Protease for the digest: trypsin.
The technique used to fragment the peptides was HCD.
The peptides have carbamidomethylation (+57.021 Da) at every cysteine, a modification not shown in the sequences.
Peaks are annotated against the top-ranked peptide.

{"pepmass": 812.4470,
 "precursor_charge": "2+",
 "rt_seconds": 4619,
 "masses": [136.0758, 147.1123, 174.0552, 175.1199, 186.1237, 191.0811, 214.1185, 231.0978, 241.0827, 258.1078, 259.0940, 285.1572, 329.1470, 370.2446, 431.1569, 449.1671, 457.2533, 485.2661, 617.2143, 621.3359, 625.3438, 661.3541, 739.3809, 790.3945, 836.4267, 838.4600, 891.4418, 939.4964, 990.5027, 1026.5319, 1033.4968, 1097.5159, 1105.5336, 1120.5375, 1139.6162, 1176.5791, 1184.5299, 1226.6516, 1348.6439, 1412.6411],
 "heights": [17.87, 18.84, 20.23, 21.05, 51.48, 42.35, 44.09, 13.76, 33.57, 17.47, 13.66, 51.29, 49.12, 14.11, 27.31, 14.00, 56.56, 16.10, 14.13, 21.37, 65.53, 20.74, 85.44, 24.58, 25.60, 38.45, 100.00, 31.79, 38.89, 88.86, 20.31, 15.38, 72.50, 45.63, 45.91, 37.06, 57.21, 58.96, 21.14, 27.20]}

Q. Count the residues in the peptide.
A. 16 amino acid residues.

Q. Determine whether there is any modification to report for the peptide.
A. The answer is no.

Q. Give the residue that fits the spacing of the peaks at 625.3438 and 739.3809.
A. A difference of 114.0371 is observed; it matches asparagine (N), residue mass 114.0429.

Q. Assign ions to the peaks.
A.
* 175.1199 = y1+
* 457.2533 = y4+
* 625.3438 = y6+
* 739.3809 = y7+
* 838.4600 = y8+
* 939.4964 = y9+
* 1026.5319 = y10+
* 1139.6162 = y11+
* 1226.6516 = y12+
* 285.1572 = b3+
* 485.2661 = b5+
* 661.3541 = y13-H2O++

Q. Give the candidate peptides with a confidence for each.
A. VANLSLSTVNPAPANR (high, 98%)

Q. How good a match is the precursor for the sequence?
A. Since the calculated m/z is 812.4443, the error works out to +3.3 ppm.

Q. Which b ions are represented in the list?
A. b3 and b5.

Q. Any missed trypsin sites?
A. None present.

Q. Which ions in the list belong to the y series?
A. y1, y4, y6, y7, y8, y9, y10, y11 and y12.